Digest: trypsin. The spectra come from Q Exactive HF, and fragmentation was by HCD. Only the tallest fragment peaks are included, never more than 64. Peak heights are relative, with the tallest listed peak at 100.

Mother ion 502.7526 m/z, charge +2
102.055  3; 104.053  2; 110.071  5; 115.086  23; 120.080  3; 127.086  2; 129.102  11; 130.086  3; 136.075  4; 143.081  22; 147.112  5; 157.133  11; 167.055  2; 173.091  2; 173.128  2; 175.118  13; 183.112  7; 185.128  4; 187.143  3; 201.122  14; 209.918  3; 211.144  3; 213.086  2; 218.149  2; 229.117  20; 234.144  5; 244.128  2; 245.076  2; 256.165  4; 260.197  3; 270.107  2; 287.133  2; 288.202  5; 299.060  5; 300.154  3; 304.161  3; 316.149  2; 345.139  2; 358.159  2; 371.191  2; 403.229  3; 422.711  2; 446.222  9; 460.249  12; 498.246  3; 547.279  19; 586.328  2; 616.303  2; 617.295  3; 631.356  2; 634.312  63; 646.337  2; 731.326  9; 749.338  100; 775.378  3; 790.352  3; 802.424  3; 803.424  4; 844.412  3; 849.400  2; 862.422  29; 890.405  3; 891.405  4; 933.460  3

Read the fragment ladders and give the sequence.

Converting the precursor at m/z 502.7526 (2+) to neutral mass gives 1003.491 Da.

In the y series, reading runs from the C-terminus and begins at water plus a proton (19.018):
y1 175.118: +156.100 = R
y2 304.161: +129.043 = E
y3 403.229: +99.068 = V
y4 460.249: +57.020 = G
y5 547.279: +87.030 = S
y6 634.312: +87.033 = S
y7 749.338: +115.026 = D
y8 862.422: +113.084 = L/I
y9 933.460: +71.038 = A
Whole peptide (MH+) minus the last y ion: 71.04 = A

b ladder, starting at 1.007 for a proton, read from the N-terminus:
b2 143.081: +142.074 = tentatively A + A
b3 256.165: +113.084 = L/I
b4 371.191: +115.026 = D

Calculated mass 1003.493 Da; matched peptide AAIDSSGVER. Telling L from I takes more than these masses.

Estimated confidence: 0.99
Marked peaks: immonium E at 102.055, a_2 at 115.086, b_2 at 143.081, internal-AI-CO at 157.133, y_1 at 175.118, internal-AI at 185.128, internal-ID-CO at 201.122, internal-ID at 229.117, internal-SGV at 244.128, b_3 at 256.165, y_2-NH3 at 287.133, internal-AID at 300.154, y_2 at 304.161, internal-IDS at 316.149, b_4 at 371.191, y_3 at 403.229, y_8-H2O²⁺ at 422.711, y_4 at 460.249, y_5 at 547.279, y_6-H2O at 616.303, y_6 at 634.312, y_7-H2O at 731.326, y_7 at 749.338, y_8-H2O at 844.412, y_8 at 862.422, y_9 at 933.460